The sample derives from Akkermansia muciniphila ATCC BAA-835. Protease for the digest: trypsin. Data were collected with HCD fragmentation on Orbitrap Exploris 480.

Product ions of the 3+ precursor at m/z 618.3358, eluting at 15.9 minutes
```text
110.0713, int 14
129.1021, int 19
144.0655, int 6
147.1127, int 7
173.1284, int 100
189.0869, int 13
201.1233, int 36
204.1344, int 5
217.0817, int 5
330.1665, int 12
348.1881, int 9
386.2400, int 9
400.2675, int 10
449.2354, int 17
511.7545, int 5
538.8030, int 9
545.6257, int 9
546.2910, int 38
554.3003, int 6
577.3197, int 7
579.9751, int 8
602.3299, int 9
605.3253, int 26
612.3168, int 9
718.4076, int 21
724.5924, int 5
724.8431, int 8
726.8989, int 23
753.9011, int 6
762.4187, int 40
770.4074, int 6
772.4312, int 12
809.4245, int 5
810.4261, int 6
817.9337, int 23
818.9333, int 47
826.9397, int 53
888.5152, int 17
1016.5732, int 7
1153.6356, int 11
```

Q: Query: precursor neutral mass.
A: The value is 1851.986 Da, the product of (m/z − 1.00728) and 3.

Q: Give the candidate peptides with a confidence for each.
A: SLEAGNKHQGLLGVTGSGK
Posterior probability: 0.99

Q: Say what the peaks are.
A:
110.0713 imm H
129.1021 y1-18
147.1127 y1
173.1284 a2
201.1233 b2
204.1344 y2
330.1665 b3
348.1881 y4
449.2354 y5
511.7545 b10^2
577.3197 y12^2
605.3253 y7
718.4076 y8
726.8989 y15^2
753.9011 y16-17^2
762.4187 y16^2
817.9337 y17-18^2
826.9397 y17^2
888.5152 y10
1016.5732 y11
1153.6356 y12

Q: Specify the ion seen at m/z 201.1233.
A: m/z 201.1233 is labelled b2, which refers to the first 2 residues (SL), charge 1+.

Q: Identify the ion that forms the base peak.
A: m/z 173.1284: a2, the first 2 residues (SL), charge 1+, minus CO.

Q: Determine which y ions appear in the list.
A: y1, y2, y4, y5, y7, y8, y10, y11, y12, y15, y16 and y17.

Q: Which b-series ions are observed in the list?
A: b2, b3 and b10.